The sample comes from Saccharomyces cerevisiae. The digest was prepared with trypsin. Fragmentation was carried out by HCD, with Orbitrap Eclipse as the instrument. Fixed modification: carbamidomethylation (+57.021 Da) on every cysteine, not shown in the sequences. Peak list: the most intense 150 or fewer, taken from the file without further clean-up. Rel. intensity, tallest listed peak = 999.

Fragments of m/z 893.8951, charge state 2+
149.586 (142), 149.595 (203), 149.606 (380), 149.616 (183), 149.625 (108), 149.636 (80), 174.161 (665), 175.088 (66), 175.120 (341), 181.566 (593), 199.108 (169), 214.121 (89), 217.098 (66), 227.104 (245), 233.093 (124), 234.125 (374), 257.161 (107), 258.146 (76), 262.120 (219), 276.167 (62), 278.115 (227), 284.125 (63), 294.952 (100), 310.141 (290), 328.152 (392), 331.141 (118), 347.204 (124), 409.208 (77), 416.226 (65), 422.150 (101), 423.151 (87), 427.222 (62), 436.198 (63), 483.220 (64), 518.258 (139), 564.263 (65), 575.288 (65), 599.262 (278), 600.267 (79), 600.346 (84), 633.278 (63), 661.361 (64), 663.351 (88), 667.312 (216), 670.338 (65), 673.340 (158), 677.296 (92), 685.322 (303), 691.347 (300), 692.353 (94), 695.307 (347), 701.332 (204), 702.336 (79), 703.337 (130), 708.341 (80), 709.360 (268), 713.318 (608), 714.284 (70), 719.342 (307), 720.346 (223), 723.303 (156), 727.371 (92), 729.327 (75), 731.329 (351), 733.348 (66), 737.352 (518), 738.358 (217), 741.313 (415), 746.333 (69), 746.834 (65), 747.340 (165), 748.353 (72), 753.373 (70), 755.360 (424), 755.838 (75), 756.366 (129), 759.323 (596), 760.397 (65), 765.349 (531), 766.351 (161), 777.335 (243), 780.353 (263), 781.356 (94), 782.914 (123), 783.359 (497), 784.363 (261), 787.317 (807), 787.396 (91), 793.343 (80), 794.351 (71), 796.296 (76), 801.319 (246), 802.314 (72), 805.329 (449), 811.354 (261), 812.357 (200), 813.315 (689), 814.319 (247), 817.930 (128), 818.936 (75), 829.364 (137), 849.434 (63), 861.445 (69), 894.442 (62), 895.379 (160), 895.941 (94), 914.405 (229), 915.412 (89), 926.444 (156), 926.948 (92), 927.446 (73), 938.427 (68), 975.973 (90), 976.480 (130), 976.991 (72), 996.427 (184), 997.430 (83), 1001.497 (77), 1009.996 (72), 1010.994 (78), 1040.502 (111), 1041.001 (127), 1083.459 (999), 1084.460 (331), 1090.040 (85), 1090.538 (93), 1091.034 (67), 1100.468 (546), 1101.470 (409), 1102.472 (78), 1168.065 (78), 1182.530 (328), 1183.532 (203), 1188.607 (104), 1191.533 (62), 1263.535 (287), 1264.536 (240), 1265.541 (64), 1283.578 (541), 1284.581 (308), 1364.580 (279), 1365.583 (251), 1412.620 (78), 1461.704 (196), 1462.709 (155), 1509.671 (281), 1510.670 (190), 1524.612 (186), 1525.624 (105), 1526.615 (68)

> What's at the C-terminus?
Arginine (R)

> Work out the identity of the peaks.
[(1083.46, "y9"), (1283.58, "y11"), (175.12, "y1"), (1084.46, "y9 M+1"), (1182.53, "y10"), (1284.58, "y11 M+1"), (1509.67, "y13"), (780.35, "y6"), (278.12, "b2"), (1183.53, "y10 M+1"), (1510.67, "y13 M+1"), (996.43, "y8"), (518.26, "y4"), (781.36, "y6 M+1"), (997.43, "y8 M+1"), (1412.62, "y12"), (746.33, "y13-H2O(2+)"), (746.83, "y13-H2O(2+) M+1")]

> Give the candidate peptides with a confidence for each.
YNPETVSTDFDEVDR (confidence 99%)

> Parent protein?
Carbamoyl phosphate synthase arginine-specific large chain (CPA2, P03965), residues 620 to 634.

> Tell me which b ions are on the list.
b2.

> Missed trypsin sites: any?
No.

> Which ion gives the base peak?
m/z 1083.459 corresponds to y9, i.e. the last 9 residues (STDFDEVDR), charge 1+.